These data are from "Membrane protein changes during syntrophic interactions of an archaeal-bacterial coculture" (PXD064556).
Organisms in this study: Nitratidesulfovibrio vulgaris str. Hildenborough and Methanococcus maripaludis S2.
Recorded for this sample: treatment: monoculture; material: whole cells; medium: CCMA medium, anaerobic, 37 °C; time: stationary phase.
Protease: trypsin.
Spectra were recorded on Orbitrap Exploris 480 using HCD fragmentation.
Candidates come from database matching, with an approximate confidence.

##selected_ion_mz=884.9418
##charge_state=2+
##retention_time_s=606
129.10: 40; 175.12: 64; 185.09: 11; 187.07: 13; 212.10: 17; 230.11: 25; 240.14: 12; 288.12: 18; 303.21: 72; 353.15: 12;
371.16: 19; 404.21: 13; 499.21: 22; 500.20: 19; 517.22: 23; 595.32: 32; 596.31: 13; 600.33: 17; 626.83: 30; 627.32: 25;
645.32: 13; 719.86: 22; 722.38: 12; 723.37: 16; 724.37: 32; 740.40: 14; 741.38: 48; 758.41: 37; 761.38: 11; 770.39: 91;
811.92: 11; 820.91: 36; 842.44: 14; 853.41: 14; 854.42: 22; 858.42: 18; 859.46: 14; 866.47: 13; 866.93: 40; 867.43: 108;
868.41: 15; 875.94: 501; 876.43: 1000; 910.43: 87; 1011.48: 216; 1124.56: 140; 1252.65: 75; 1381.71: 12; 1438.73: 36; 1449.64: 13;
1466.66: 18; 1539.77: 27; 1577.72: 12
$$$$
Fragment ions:
* 175.12 = y1+ +R
* 303.21 = y2+ +K
* 595.32 = y4+ +YE
* 724.37 = y5+ +E
* 853.41 = y6+ +E
* 910.43 = y7+ +G
* 1011.48 = y8+ +T
* 1124.56 = y9+ +I
* 1252.65 = y10+ +K
* 626.83 = y10++
* 1381.71 = y11+ +E
* 1438.73 = y12+ +G
* 719.86 = y12++
* 1539.77 = y13+ +T
* 770.39 = y13++
* 820.91 = y14++ +T
* 230.11 = b2+ +QT
* 517.22 = b5+ +TGE
* 645.32 = b6+ +K
* 758.41 = b7+ +I
* 859.46 = b8+ +T
* 1466.66 = b13+
* 761.38 = y13-H2O++
* 811.92 = y14-H2O++
* 212.10 = b2-H2O+
* 371.16 = b4-NH3+
* 499.21 = b5-H2O+
* 500.20 = b5-NH3+
* 740.40 = b7-H2O+
* 741.38 = b7-NH3+
* 842.44 = b8-NH3+
* 1449.64 = b13-NH3+
* 1577.72 = b14-NH3+
* 875.94 = prec-H2O++
* 876.43 = prec-NH3++
* 187.07 = int GE
* 288.12 = int TGE
Match: QTTGEKITGEEYEKR
How sure: almost certain, 99%
PTMs: none; Theoretical neutral mass: 1767.8639 Da; Matched intensity: 88%; Cleavages seen: 13 of 14; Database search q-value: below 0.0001; Protein's organism: Methanococcus maripaludis